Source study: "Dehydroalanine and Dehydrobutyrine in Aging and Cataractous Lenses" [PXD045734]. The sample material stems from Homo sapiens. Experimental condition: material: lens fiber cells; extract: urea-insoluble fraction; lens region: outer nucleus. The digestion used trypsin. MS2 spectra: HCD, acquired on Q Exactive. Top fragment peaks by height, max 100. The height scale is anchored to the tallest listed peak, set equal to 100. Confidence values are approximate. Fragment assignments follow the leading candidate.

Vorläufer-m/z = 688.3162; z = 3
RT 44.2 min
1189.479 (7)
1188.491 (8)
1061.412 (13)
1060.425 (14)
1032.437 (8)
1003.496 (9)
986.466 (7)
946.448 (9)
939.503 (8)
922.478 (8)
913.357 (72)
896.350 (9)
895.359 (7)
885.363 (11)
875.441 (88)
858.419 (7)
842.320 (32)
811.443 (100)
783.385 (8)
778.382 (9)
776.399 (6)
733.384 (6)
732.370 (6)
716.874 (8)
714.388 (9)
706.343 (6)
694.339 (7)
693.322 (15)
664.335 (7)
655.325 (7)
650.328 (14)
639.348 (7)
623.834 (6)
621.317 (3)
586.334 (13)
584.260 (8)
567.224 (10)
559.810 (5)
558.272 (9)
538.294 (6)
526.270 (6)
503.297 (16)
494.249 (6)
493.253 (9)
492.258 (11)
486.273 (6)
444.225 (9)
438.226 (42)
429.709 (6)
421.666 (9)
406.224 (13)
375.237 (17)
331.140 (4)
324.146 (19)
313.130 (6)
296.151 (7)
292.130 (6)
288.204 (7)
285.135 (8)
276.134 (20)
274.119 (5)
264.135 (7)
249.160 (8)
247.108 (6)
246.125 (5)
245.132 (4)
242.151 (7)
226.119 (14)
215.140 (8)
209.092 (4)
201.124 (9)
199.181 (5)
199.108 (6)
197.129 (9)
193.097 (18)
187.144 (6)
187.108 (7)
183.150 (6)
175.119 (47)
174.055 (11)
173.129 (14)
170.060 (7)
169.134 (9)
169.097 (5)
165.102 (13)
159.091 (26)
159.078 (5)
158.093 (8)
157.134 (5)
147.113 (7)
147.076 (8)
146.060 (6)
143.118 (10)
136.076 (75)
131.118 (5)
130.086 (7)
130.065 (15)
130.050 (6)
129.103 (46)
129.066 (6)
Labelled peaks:
175.119: y1
288.204: y2
375.237: y3
503.297: y4
650.328: y5
778.382: y6
875.441: y7
438.226: y7^2
1003.496: y8
324.146: b2
567.224: b4
842.320: b6
421.666: b6^2
913.357: b7
1060.425: b8
1188.491: b9
158.093: y1-17
486.273: y4-17
586.334: y5-64
714.388: y6-64
811.443: y7-64
858.419: y7-17
406.224: y7-64^2
429.709: y7-17^2
939.503: y8-64
986.466: y8-17
493.253: y8-18^2
895.359: b7-18
296.151: a2
885.363: a7
1032.437: a8
276.134: internal-GAF
444.225: internal-AFQP
159.091: imm. W
Peptide matches:
1. HWNEW[Dioxidation]GAFQPQM[Oxidation]QSLR (85%)
PTMs: dioxidation on W5 and oxidation on M12; Chemical formula: C91H127N27O27S; Calculated mass: 2061.9115 Da; Precursor error: +7.4 ppm; Bonds covered: 12 of 15; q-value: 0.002; Protein match: Beta-crystallin B1 (CRYBB1, P53674); Taxon: Homo sapiens; Precursor neutral mass: 2061.927 Da